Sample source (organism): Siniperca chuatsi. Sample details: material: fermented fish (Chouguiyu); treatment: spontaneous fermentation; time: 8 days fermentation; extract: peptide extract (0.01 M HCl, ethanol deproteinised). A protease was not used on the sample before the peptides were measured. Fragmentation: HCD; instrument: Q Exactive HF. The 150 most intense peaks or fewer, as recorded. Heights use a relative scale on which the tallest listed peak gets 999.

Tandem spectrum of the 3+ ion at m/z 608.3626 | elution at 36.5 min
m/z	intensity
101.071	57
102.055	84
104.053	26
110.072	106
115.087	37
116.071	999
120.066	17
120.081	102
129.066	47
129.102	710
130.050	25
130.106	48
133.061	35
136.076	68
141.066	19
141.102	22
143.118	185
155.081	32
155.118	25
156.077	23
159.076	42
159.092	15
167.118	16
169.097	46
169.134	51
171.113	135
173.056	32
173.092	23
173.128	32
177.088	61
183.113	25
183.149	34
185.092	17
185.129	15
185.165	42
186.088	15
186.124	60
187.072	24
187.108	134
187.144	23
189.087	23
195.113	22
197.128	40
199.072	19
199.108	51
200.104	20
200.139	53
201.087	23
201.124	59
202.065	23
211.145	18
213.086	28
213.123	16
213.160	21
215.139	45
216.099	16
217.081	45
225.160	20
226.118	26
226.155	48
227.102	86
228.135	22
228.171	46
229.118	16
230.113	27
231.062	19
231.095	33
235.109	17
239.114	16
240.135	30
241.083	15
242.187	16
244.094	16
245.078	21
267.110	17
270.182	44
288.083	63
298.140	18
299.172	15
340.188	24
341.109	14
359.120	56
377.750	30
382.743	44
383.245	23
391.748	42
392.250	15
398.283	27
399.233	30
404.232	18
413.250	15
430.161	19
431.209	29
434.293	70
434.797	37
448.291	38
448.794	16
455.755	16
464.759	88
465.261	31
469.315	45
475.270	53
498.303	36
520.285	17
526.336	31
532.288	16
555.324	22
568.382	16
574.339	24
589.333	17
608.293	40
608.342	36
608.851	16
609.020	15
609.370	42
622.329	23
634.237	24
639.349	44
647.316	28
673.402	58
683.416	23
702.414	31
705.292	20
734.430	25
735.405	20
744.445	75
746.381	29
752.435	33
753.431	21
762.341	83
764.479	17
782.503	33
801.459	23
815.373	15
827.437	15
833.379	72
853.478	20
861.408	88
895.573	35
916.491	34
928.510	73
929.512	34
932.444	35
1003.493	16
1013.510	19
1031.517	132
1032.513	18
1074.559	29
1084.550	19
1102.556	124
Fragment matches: 101.071 [a(2)], 102.055 [Imm-E], 129.066 [b(2)], 159.076 [y(2)-H2O], 177.088 [y(2)], 200.104 [b(3)], 201.124 [y(4)-NH3^2], 382.743 [b(9)-H2O^2], 383.245 [b(9)-H2O^2 M+1], 391.748 [b(9)^2], 392.250 [b(9)^2 M+1], 399.233 [b(5)], 448.291 [b(10)^2], 448.794 [b(10)^2 M+1], 455.755 [y(9)-H2O^2], 464.759 [y(9)^2], 465.261 [y(9)^2 M+1], 498.303 [b(6)], 555.324 [b(7)], 589.333 [y(6)], 683.416 [b(8)], 702.414 [y(7)], 764.479 [b(9)-H2O], 895.573 [b(10)], 928.510 [y(9)], 929.512 [y(9) M+1]
Candidate: GAAKAVGKVIPELNGKLTG
Confidence in the match: high
PTMs: none
Formula: C81H143N23O24
Monoisotopic mass: 1822.0676 Da
Bonds covered: 11 of 18
Source protein: Glyceraldehyde-3-phosphate dehydrogenase (D7RF66)
Order not shown by the fragments: G1-A2, K4-A5, P11-E12, N14-L17, T18-G19